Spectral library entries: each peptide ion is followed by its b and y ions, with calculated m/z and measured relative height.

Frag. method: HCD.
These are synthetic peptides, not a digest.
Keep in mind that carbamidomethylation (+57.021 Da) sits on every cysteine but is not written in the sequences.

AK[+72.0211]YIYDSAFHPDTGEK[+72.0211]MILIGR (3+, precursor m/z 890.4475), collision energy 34
175.119 256 = y1, 232.140 180 = y2, 272.160 697 = b2, 345.224 39 = y3, 356.189 42 = b5^2, 435.224 342 = b3,
458.309 89 = y4, 571.393 44 = y5, 702.433 39 = y6, 769.903 91 = y13^2, 902.549 75 = y7, 922.472 83 = y16^2,
1061.517 178 = y18^2, 1118.059 64 = y19^2, 1189.661 204 = y10, 1199.591 174 = y20^2, 1304.688 57 = y11, 1401.741 1000 = y12,
1538.800 114 = y13, 1685.868 53 = y14

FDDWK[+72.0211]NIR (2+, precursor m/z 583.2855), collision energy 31
175.119 688 = y1, 263.103 417 = b2, 288.203 185 = y2, 378.130 259 = b3, 394.724 128 = y5^2, 402.246 431 = y3,
496.230 4 = b7^2, 602.362 670 = y4, 788.441 713 = y5, 903.468 1000 = y6, 991.452 19 = b7, 1018.495 558 = y7

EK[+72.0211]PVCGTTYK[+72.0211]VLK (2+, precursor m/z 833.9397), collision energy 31
147.113 183 = y1, 260.197 200 = y2, 330.166 1000 = b2, 359.265 89 = y3, 526.287 52 = b4, 559.381 209 = y4,
620.834 6 = y10^2, 686.318 6 = b5, 722.445 98 = y5, 743.339 23 = b6, 823.492 116 = y6, 924.540 100 = y7,
981.562 458 = y8

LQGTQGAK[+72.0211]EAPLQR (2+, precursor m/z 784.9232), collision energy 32
175.119 398 = y1, 242.150 699 = b2, 299.171 398 = b3, 303.178 74 = y2, 400.219 23 = b4, 416.262 84 = y3,
513.314 1000 = y4, 528.278 13 = b5, 584.352 728 = y5, 635.841 23 = y11^2, 656.336 993 = b7, 713.394 705 = y6,
728.381 105 = y13^2, 856.452 64 = b8, 913.510 604 = y7, 984.547 141 = y8, 1041.569 947 = y9, 1056.532 12 = b10,
1153.585 45 = b11, 1169.627 295 = y10, 1270.675 48 = y11, 1327.696 886 = y12

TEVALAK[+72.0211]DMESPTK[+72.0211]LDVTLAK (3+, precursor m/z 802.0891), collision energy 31
147.113 868 = y1, 218.150 188 = y2, 231.098 1000 = b2, 330.166 483 = b3, 331.234 78 = y3, 380.234 21 = y7^2,
393.224 80 = b7^2, 401.203 403 = b4, 432.282 388 = y4, 514.287 120 = b5, 516.258 20 = b9^2, 530.816 12 = y9^2,
531.350 192 = y5, 579.342 518 = y10^2, 585.324 194 = b6, 622.858 201 = y11^2, 624.295 26 = b11^2, 646.377 384 = y6,
759.461 249 = y7, 810.413 6 = y14^2, 900.467 29 = b8, 959.577 148 = y8, 1031.508 69 = b9, 1038.051 36 = y18^2,
1060.625 123 = y9, 1087.585 16 = y19^2, 1129.577 23 = b20^2, 1157.678 342 = y10, 1244.710 114 = y11, 1373.752 70 = y12,
1645.799 9 = b14

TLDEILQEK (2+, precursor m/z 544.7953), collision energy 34
147.113 142 = y1, 215.139 298 = b2, 259.153 11 = y4^2, 276.155 99 = y2, 330.166 166 = b3, 404.214 161 = y3,
459.209 48 = b4, 517.298 347 = y4, 572.293 21 = b5, 630.382 184 = y5, 759.425 279 = y6, 874.452 1000 = y7,
987.536 51 = y8

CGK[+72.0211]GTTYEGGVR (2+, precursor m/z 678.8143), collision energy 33
175.119 375 = y1, 218.059 41 = b2, 388.230 155 = y4, 418.175 47 = b3, 475.197 391 = b4, 517.273 123 = y5,
680.336 245 = y6, 781.384 299 = y7, 882.432 275 = y8, 939.453 1000 = y9, 1139.569 163 = y10, 1196.591 98 = y11